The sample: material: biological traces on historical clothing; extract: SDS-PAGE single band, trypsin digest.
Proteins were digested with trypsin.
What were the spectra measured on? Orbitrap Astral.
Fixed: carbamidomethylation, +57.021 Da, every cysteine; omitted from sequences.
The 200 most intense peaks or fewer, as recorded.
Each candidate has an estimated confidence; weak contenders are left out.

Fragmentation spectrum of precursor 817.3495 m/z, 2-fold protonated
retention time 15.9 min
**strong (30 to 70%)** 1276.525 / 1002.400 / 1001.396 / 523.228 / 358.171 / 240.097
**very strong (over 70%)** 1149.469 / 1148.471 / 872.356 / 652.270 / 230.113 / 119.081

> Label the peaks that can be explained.
523.228 = y4, 652.270 = y5, 872.356 = y7, 1001.396 = y8, 1148.471 = y9, 1276.525 = y10, 230.113 = b2, 358.171 = b3, 1002.400 = y8 M+1, 1149.469 = y9 M+1

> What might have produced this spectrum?
1. TQQQFEGYESCTR 99%

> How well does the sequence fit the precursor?
The theoretical m/z is 817.3492, which gives an error of +0.4 ppm.

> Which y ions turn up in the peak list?
y4, y5, y7, y8, y9 and y10.